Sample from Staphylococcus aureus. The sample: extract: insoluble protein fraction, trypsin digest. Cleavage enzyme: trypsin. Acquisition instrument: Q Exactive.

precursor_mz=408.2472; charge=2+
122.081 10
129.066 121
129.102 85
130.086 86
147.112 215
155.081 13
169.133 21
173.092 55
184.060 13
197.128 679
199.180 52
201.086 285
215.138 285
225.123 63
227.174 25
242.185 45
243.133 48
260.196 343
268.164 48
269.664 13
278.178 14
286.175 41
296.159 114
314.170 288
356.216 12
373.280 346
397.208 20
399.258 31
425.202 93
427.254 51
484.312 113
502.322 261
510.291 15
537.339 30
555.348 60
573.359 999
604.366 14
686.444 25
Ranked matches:
#1 EIAEILK (confidence 98%)
PTMs: none
Mass error: -0.2 ppm
Explained intensity: 80%
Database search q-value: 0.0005
Observed mass: 814.480 Da
Matched peaks: {"129.102": "y1-H2O", "130.086": "y1-NH3", "147.112": "y1", "173.092": "internal AE-CO", "199.180": "internal IL-CO", "201.086": "internal AE", "215.138": "a2", "225.123": "b2-H2O", "227.174": "internal IL", "242.185": "y2-H2O", "243.133": "b2", "260.196": "y2", "278.178": "y5-H2O^2", "286.175": "a3", "296.159": "b3-H2O", "314.170": "b3", "356.216": "internal EIL", "373.280": "y3", "425.202": "b4-H2O", "427.254": "internal IAEI", "484.312": "y4-H2O", "502.322": "y4", "555.348": "y5-H2O", "573.359": "y5", "686.444": "y6"}